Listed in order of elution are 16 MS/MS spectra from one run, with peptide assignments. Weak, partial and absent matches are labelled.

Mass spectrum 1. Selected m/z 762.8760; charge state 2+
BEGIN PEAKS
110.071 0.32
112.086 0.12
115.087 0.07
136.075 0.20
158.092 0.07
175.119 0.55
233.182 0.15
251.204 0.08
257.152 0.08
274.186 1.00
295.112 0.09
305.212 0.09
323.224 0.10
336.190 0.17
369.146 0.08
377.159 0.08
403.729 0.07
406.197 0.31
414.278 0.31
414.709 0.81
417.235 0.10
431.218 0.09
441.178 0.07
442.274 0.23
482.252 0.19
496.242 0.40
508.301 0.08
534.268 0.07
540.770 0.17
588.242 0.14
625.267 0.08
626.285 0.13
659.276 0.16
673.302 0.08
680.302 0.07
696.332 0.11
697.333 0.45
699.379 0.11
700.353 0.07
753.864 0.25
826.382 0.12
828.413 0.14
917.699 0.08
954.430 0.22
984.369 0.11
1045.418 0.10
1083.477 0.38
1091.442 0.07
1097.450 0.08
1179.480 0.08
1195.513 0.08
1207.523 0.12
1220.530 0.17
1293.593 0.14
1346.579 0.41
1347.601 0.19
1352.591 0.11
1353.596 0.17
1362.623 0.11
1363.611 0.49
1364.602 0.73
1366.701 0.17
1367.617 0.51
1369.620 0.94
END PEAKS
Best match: (tmtpro)-HEQEYMEVR, 0.99
Bond coverage: 7 of 8; Protein: Transmembrane emp24 domain-containing protein 2 (TMED2, Q15363)
Ion assignments:
* 110.071 = Imm-H
* 112.086 = Imm-R-NH3
* 136.075 = Imm-Y
* 158.092 = y_1-NH3
* 175.119 = y_1
* 274.186 = y_2
* 295.112 = int YM
* 305.212 = cleaved tag
* 406.197 = b_4-NH3++
* 414.278 = a_1
* 414.709 = b_4++
* 442.274 = b_1
* 496.242 = b_5++
* 534.268 = y_4
* 626.285 = b_7++
* 680.302 = y_5-NH3
* 697.333 = y_5
* 699.379 = b_3
* 753.864 = p-H2O++
* 826.382 = y_6
* 828.413 = b_4
* 954.430 = y_7
* 1083.477 = y_8

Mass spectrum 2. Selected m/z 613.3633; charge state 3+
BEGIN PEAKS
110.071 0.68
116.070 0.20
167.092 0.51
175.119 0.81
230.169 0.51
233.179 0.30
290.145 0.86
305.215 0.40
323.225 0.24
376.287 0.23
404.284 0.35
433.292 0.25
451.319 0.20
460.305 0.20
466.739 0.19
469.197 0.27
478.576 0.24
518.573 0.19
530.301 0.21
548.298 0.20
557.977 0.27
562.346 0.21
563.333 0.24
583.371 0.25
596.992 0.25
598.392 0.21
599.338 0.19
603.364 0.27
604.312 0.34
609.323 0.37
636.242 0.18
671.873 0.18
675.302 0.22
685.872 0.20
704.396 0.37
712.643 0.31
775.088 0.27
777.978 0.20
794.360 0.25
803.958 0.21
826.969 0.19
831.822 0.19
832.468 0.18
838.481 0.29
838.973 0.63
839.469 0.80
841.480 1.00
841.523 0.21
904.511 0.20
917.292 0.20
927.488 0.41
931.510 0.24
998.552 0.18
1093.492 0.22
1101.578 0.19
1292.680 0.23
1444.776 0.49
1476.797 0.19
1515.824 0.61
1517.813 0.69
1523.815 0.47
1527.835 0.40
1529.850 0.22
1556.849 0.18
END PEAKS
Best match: (tmtpro)-K(tmtpro)QQC(cam)SFK(tmtpro), 0.90
Bond coverage: 4 of 6; Protein: Semaphorin-4B (SEMA4B, Q9NPR2)
Ion assignments:
* 305.215 = cleaved tag
* 433.292 = b_2++
* 451.319 = y_1
* 598.392 = y_2
* 685.872 = b_6-NH3++
* 1101.578 = y_6

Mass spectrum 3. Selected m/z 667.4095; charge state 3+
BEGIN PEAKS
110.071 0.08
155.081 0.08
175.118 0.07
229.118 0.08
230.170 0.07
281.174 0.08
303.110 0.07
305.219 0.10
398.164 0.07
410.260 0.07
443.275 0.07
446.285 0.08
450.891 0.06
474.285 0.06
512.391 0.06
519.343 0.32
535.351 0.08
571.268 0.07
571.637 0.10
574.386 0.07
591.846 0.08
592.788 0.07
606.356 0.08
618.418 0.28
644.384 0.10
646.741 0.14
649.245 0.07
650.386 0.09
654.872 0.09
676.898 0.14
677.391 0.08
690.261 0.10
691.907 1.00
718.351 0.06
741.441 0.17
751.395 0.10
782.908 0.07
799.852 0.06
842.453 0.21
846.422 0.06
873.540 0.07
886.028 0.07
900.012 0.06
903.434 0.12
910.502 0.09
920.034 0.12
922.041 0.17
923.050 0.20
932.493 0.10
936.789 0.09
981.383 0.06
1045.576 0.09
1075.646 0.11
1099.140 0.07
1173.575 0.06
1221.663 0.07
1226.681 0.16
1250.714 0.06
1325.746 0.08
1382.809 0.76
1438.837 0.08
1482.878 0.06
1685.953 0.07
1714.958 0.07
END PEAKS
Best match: (tmtpro)-TLVPGPPGSSRPVK(tmtpro), 0.60
Ion assignments:
* 519.343 = b_2
* 606.356 = y_9-NH3++
* 618.418 = b_3
* 677.391 = b_11++
* 691.907 = y_11++
* 741.441 = y_12++
* 873.540 = y_5-NH3
* 1382.809 = y_11

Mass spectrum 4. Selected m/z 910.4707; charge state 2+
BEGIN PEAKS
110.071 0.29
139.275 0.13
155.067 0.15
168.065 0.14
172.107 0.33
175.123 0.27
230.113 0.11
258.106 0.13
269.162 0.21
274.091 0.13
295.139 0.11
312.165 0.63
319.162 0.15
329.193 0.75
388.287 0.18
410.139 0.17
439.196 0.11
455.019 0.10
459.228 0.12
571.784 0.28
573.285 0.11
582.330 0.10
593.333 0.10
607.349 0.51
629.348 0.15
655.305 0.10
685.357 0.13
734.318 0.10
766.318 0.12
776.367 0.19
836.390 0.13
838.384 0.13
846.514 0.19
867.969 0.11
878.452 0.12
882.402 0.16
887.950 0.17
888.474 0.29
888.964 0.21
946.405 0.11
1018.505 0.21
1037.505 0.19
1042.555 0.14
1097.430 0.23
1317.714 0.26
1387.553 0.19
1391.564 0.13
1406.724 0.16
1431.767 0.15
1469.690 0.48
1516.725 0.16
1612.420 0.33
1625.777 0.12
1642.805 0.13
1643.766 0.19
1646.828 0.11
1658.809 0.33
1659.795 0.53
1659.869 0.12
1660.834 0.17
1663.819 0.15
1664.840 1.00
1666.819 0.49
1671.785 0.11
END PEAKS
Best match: (tmtpro)-GEESEVTVGGLEPGR, 0.60
Ion assignments:
* 312.165 = y_3-NH3
* 329.193 = y_3
* 685.357 = y_7
* 836.390 = b_5
* 1018.505 = b_7-H2O

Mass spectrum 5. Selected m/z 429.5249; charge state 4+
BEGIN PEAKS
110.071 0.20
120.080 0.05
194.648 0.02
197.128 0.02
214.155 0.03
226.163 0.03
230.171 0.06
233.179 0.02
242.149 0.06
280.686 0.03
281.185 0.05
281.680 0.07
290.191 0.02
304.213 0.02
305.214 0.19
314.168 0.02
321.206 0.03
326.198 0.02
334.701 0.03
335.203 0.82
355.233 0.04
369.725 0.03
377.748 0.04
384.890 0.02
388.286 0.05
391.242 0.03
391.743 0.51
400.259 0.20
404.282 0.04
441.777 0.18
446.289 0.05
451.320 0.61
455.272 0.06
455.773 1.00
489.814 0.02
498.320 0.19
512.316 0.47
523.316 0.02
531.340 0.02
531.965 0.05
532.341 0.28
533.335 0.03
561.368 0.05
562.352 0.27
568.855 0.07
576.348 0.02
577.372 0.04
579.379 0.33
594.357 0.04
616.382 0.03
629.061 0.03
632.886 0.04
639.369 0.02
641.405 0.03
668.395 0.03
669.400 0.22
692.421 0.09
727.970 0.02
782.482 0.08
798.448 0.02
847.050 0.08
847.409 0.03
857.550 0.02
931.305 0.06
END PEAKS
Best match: (tmtpro)-VQHIQLLQK(tmtpro), 0.99
Bond coverage: 8 of 8; Protein: Fibrinogen alpha chain (FGA, P02671)
Ion assignments:
* 110.071 = Imm-H
* 214.155 = int IQ-CO
* 226.163 = y_1++
* 242.149 = int IQ
* 281.680 = y_2-NH3++
* 290.191 = y_2++
* 305.214 = cleaved tag
* 326.198 = b_3-H2O++
* 335.203 = b_3++
* 355.233 = int IQL
* 391.743 = b_4++
* 404.282 = b_1
* 451.320 = y_1
* 455.773 = b_5++
* 512.316 = b_6++
* 532.341 = b_2
* 561.368 = y_2-H2O
* 562.352 = y_2-NH3
* 568.855 = b_7++
* 579.379 = y_2
* 632.886 = b_8++
* 641.405 = a_3
* 669.400 = b_3
* 782.482 = b_4

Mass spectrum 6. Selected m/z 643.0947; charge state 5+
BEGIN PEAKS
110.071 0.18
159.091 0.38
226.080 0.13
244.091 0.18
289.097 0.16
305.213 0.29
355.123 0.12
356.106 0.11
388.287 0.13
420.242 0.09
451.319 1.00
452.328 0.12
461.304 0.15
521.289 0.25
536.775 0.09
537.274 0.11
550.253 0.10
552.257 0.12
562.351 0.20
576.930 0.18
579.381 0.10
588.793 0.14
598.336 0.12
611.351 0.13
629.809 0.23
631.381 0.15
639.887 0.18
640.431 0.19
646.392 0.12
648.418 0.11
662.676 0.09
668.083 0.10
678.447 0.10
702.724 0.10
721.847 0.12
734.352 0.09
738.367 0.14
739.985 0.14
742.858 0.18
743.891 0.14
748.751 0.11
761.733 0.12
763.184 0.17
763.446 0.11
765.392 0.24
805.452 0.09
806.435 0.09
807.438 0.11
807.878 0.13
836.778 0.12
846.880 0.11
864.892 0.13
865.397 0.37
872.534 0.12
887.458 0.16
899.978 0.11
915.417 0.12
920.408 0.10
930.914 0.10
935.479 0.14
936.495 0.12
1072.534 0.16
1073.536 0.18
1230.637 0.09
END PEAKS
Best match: (tmtpro)-DTWVEHWPEEDEC(cam)QDEENQK(tmtpro), 0.99
Bond coverage: 10 of 19; Protein: Complement C3 (C3, P01024)
Ion assignments:
* 110.071 = Imm-H
* 159.091 = Imm-W
* 305.213 = cleaved tag
* 420.242 = b_1
* 451.319 = y_1
* 521.289 = b_2
* 536.775 = b_6++
* 537.274 = b_6++ M+1
* 552.257 = int WVEH
* 562.351 = y_2-NH3
* 579.381 = y_2
* 588.793 = y_7-H2O++
* 629.809 = b_7++
* 742.858 = b_9++
* 806.435 = b_4
* 864.892 = b_11++
* 920.408 = b_12-H2O++
* 935.479 = b_5
* 1072.534 = b_6
* 1073.536 = b_6 M+1

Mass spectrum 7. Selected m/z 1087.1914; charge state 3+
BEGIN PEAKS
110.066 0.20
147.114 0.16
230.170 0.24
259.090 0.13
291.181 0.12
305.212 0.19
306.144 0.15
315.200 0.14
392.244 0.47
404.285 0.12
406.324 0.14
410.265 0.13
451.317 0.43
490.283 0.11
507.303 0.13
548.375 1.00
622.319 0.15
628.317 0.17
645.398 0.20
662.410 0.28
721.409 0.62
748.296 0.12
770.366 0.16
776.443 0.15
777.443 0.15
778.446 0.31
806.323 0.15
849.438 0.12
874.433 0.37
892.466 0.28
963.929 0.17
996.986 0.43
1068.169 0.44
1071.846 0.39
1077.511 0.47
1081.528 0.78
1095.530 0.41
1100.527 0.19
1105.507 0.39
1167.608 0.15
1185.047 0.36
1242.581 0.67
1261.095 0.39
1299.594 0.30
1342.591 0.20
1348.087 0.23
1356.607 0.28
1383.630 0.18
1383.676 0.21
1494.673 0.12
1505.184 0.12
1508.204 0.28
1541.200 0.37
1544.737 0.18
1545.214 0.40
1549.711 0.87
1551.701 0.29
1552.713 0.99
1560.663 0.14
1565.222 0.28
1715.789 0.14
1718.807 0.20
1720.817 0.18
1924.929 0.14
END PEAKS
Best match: (tmtpro)-SSIEAMEESDRPC(cam)EISEIDDNPK(tmtpro), 0.90
Bond coverage: 9 of 22; Protein: Opalin (OPALIN, Q96PE5)
Ion assignments:
* 305.212 = cleaved tag
* 392.244 = b_1
* 451.317 = y_1
* 548.375 = y_2
* 645.398 = y_3-NH3
* 662.410 = y_3
* 721.409 = b_4
* 770.366 = b_11++
* 777.443 = y_4
* 892.466 = y_5
* 1081.528 = p-NH3+++
* 1095.530 = y_16-H2O++
* 1261.095 = y_19-H2O++
* 1299.594 = b_20++
* 1348.087 = b_21-NH3++
* 1356.607 = b_21++
* 1383.630 = b_10
* 1720.817 = y_12

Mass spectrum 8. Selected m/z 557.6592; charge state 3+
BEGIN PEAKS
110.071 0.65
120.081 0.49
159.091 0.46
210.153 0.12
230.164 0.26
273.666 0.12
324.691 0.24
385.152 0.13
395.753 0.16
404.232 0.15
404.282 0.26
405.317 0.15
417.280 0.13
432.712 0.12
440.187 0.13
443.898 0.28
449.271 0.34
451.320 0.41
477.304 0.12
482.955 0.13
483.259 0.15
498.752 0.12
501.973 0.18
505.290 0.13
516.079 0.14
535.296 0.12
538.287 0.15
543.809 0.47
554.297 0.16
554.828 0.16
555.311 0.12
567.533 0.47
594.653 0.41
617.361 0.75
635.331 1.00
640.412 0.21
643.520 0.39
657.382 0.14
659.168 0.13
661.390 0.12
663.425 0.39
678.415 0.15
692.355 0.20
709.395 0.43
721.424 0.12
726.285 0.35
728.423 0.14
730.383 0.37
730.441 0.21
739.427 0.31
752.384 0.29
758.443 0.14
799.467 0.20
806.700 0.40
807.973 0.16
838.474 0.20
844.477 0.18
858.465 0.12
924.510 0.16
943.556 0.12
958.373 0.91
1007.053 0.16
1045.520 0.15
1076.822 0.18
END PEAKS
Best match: (tmtpro)-GSPAINVAVHVFR, 0.99
Bond coverage: 6 of 12; Protein: Transthyretin (TTR, P02766)
Ion assignments:
* 110.071 = Imm-H
* 120.081 = Imm-F
* 404.232 = y_3-NH3
* 449.271 = b_2
* 617.361 = b_4
* 657.382 = y_5
* 728.423 = y_6
* 730.441 = b_5
* 844.477 = b_6
* 924.510 = y_8-NH3
* 943.556 = b_7

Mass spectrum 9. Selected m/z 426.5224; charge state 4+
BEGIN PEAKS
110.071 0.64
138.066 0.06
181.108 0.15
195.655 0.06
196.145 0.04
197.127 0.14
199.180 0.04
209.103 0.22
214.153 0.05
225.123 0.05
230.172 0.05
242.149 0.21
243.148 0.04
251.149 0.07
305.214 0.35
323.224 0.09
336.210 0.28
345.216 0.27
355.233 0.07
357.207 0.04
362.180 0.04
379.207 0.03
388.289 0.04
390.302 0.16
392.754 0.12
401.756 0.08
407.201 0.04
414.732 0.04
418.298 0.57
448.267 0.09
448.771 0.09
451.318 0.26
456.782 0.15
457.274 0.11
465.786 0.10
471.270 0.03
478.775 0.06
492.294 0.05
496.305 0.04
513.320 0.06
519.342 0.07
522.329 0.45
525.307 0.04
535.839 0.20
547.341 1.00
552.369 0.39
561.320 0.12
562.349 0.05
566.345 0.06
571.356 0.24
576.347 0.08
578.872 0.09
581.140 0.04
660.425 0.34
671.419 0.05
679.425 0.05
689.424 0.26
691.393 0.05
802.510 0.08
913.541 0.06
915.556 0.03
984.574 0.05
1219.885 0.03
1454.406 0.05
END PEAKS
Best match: (tmtpro)-LEILQIHTK(tmtpro), 0.99
Bond coverage: 8 of 8; Protein: Transitional endoplasmic reticulum ATPase (VCP, P55072)
Ion assignments:
* 110.071 = Imm-H
* 214.153 = int LQ-CO
* 242.149 = int LQ
* 251.149 = int IH
* 305.214 = cleaved tag
* 336.210 = y_3-H2O++
* 345.216 = y_3++
* 355.233 = int ILQ
* 379.207 = int QIH
* 390.302 = a_1
* 392.754 = y_4-H2O++
* 401.756 = y_4++
* 418.298 = b_1
* 451.318 = y_1
* 456.782 = y_5-H2O++
* 457.274 = y_5-NH3++
* 465.786 = y_5++
* 492.294 = int LQIH
* 513.320 = y_6-H2O++
* 519.342 = a_2
* 522.329 = y_6++
* 547.341 = b_2
* 552.369 = y_2
* 578.872 = y_7++
* 660.425 = b_3
* 671.419 = y_3-H2O
* 689.424 = y_3
* 802.510 = y_4
* 913.541 = y_5-NH3

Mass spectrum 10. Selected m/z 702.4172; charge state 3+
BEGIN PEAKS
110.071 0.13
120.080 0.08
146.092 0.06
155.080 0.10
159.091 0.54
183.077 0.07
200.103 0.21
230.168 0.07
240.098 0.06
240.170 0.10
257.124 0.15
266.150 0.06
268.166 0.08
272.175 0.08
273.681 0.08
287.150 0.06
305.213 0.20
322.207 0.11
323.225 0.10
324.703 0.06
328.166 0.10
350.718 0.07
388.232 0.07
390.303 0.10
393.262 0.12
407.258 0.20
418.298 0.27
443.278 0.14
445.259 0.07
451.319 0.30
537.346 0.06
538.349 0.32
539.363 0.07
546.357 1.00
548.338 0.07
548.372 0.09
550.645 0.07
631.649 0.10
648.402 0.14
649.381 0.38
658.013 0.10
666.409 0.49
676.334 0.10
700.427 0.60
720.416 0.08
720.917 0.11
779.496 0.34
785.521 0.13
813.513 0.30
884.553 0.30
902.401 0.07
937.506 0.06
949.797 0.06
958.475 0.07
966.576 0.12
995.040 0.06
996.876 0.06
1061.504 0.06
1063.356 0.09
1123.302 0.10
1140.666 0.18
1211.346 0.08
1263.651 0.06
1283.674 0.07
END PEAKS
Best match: (tmtpro)-LQPGIAQQWIQSK(tmtpro), 0.99
Bond coverage: 10 of 12; Protein: Receptor-interacting serine/threonine-protein kinase 2 (RIPK2, O43353)
Ion assignments:
* 155.080 = int PG
* 159.091 = Imm-W
* 200.103 = int AQ
* 257.124 = int QQ
* 268.166 = int PGI
* 305.213 = cleaved tag
* 324.703 = y_3-H2O++
* 390.303 = a_1
* 418.298 = b_1
* 451.319 = y_1
* 538.349 = y_2
* 546.357 = b_2
* 648.402 = y_3-H2O
* 649.381 = y_3-NH3
* 666.409 = y_3
* 700.427 = b_4
* 779.496 = y_4
* 785.521 = a_5
* 813.513 = b_5
* 884.553 = b_6
* 1140.666 = b_8

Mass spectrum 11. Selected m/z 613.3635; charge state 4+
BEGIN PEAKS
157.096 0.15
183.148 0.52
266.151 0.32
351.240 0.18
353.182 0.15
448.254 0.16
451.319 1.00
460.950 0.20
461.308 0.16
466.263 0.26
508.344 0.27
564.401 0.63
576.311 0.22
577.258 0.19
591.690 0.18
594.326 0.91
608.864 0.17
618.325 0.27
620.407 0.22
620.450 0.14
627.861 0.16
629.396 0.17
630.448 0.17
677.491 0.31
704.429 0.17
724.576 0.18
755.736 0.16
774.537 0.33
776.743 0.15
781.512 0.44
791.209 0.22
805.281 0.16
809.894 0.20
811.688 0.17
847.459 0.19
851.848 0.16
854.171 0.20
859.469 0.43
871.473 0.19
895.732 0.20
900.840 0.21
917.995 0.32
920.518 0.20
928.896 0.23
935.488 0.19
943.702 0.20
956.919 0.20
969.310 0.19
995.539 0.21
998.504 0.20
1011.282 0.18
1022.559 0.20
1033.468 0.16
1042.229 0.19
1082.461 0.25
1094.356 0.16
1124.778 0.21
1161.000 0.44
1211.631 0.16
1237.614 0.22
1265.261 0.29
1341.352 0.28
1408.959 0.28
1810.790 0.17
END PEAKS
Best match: (tmtpro)-MASPPAPSPAPPAISPIIK(tmtpro), 0.90
Bond coverage: 7 of 18; Protein: Cdc42 effector protein 1 (CDC42EP1, Q00587)
Ion assignments:
* 266.151 = int PPA
* 353.182 = int ASPP
* 451.319 = y_1
* 466.263 = int PPAIS
* 564.401 = y_2
* 576.311 = b_3-H2O
* 594.326 = b_3
* 608.864 = p-H2O++++
* 620.407 = y_9++
* 677.491 = y_3
* 774.537 = y_4
* 859.469 = b_6
* 1211.631 = b_10

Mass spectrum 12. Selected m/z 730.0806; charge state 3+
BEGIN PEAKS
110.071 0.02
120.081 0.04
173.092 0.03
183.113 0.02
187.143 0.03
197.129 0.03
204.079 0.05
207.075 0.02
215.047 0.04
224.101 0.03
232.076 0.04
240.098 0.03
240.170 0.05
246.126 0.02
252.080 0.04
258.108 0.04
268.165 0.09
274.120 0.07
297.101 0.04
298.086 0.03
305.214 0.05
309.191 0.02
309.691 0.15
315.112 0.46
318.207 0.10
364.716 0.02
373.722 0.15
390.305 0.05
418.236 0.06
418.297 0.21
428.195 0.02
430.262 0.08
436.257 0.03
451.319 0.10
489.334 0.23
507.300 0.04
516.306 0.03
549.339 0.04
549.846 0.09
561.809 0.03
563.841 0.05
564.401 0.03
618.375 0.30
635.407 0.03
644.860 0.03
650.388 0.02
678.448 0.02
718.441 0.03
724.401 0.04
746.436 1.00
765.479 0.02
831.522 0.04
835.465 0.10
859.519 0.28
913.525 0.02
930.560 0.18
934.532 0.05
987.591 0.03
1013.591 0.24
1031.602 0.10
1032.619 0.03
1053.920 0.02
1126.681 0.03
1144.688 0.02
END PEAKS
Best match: (tmtpro)-MLTQGVFDNLSNLK(tmtpro), 0.90
Bond coverage: 9 of 13; Protein: Leucine-rich repeat transmembrane protein FLRT2 (FLRT2, O43155)
Ion assignments:
* 120.081 = Imm-F
* 305.214 = cleaved tag
* 436.257 = b_1
* 451.319 = y_1
* 549.339 = b_2
* 564.401 = y_2
* 650.388 = b_3
* 678.448 = y_3
* 724.401 = p-NH3+++
* 765.479 = y_4
* 835.465 = b_5
* 934.532 = b_6

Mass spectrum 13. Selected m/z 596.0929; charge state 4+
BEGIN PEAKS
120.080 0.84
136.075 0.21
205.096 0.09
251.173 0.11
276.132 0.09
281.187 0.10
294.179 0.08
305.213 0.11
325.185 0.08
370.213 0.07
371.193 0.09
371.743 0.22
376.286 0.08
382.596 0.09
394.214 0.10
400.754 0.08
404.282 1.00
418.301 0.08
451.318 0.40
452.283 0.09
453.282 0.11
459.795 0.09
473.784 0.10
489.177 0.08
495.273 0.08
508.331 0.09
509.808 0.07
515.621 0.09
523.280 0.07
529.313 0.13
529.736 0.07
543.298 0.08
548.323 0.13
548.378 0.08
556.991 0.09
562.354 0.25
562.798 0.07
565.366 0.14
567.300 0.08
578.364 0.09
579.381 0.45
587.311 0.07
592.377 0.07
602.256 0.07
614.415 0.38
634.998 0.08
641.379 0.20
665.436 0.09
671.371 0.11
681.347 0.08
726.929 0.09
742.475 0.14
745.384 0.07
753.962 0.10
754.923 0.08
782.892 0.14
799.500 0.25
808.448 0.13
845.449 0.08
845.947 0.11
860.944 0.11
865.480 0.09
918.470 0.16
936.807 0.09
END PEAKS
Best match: (tmtpro)-VPLQGFAALEGMNGIQK(tmtpro), 0.90
Bond coverage: 6 of 16; Protein: E3 ubiquitin-protein ligase HUWE1 (HUWE1, Q7Z6Z7)
Ion assignments:
* 120.080 = Imm-F
* 205.096 = int GF
* 276.132 = int GFA
* 305.213 = cleaved tag
* 371.193 = int ALEG
* 376.286 = a_1
* 404.282 = b_1
* 451.318 = y_1
* 495.273 = y_16++++
* 562.354 = y_2-NH3
* 579.381 = y_2
* 614.415 = b_3
* 742.475 = b_4
* 799.500 = b_5

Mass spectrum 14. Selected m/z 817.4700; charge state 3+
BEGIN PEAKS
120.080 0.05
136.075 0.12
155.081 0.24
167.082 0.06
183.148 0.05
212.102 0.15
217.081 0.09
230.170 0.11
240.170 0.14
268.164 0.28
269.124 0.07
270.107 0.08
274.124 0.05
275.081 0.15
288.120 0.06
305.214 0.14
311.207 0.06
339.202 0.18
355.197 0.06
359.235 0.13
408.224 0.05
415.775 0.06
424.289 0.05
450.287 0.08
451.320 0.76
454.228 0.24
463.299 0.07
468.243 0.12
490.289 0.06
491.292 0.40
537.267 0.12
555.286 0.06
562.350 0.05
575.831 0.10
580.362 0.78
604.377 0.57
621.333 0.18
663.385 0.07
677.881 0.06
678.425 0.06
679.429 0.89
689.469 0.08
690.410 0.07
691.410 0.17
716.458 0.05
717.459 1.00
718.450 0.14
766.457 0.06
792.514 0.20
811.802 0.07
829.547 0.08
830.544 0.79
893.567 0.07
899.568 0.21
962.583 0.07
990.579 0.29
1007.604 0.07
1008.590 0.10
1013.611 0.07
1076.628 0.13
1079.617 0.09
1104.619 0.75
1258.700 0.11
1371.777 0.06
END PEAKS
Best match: (tmtpro)-WLLLC(cam)NPGLADTIVEK(tmtpro), 0.99
Bond coverage: 14 of 15; Protein: Glycogen phosphorylase, brain form (PYGB, P11216)
Ion assignments:
* 155.081 = int PG
* 212.102 = int NP
* 217.081 = int DT
* 268.164 = int PGL
* 269.124 = int NPG
* 270.107 = int ADT-H2O
* 274.124 = int LC(cam)
* 275.081 = int C(cam)N
* 288.120 = int ADT
* 305.214 = cleaved tag
* 339.202 = int PGLA
* 451.320 = y_1
* 454.228 = int PGLAD
* 463.299 = a_1
* 491.292 = b_1
* 562.350 = y_2-H2O
* 580.362 = y_2
* 604.377 = b_2
* 679.429 = y_3
* 689.469 = a_3
* 717.459 = b_3
* 792.514 = y_4
* 811.802 = p-NH3+++
* 830.544 = b_4
* 893.567 = y_5
* 962.583 = a_5
* 990.579 = b_5
* 1008.590 = y_6
* 1076.628 = a_6
* 1079.617 = y_7
* 1104.619 = b_6
* 1258.700 = b_8
* 1371.777 = b_9

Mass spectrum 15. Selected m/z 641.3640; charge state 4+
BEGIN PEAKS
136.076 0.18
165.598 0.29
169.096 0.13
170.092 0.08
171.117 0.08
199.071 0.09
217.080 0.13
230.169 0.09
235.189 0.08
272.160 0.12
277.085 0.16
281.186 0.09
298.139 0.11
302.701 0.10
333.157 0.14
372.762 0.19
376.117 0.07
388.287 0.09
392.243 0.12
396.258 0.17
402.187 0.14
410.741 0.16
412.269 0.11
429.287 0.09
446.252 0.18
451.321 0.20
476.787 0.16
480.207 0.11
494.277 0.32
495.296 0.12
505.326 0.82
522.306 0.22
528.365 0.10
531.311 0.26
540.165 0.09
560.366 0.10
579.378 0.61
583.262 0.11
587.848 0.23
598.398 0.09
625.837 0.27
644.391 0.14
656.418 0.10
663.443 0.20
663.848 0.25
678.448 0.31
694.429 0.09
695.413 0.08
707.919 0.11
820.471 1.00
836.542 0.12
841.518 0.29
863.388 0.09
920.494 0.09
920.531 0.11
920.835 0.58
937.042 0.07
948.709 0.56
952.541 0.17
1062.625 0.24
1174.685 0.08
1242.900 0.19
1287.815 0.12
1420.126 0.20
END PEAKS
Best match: (tmtpro)-SIVSELAGLLSAM(ox)EYVQK(tmtpro), 0.90
Bond coverage: 8 of 17; Protein: Signal transducer and activator of transcription 3 (STAT3, P40763)
Ion assignments:
* 136.076 = Imm-Y
* 272.160 = int LSA
* 392.243 = b_1
* 451.321 = y_1
* 505.326 = b_2
* 579.378 = y_2
* 678.448 = y_3
* 820.471 = b_5
* 841.518 = y_4
* 952.541 = y_5-H2O
* 1174.685 = b_9

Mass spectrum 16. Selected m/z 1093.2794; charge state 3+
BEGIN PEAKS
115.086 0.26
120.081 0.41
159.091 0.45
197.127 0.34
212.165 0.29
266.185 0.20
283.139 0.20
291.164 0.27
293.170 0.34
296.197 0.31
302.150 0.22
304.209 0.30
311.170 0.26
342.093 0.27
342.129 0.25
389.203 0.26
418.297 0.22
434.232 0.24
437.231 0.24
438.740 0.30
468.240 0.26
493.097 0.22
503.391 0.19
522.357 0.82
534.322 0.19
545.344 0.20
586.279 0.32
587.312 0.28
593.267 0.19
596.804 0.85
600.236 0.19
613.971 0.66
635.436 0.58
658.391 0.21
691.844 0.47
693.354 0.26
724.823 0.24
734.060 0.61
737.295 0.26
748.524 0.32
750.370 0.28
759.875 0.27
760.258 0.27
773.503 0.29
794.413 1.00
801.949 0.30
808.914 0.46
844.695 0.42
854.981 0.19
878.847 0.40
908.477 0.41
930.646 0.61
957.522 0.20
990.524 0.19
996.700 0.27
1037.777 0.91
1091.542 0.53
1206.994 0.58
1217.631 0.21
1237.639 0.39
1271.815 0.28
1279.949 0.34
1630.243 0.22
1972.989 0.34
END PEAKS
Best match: (tmtpro)-DC(cam)LTPVMAVNMLTQQEVPVVILAK(tmtpro), 0.90
Bond coverage: 6 of 23; Protein: Leucine--tRNA ligase, mitochondrial (LARS2, Q15031)
Ion assignments:
* 522.357 = y_2
* 635.436 = y_3
* 693.354 = b_3
* 748.524 = y_4
* 990.524 = b_6
* 1271.815 = y_9

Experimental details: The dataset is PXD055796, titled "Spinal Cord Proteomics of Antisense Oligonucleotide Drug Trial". The sample was obtained from Homo sapiens. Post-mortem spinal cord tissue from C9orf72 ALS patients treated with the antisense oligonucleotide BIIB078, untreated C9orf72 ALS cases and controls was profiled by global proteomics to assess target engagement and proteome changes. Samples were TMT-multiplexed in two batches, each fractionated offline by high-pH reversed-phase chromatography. Sample details: run type: fraction series; material: spinal cord tissue; extract: high-pH reversed-phase peptide fraction; fraction: 28. Digestion was done with trypsin. Fragmentation was carried out by HCD, with Orbitrap Astral as the instrument.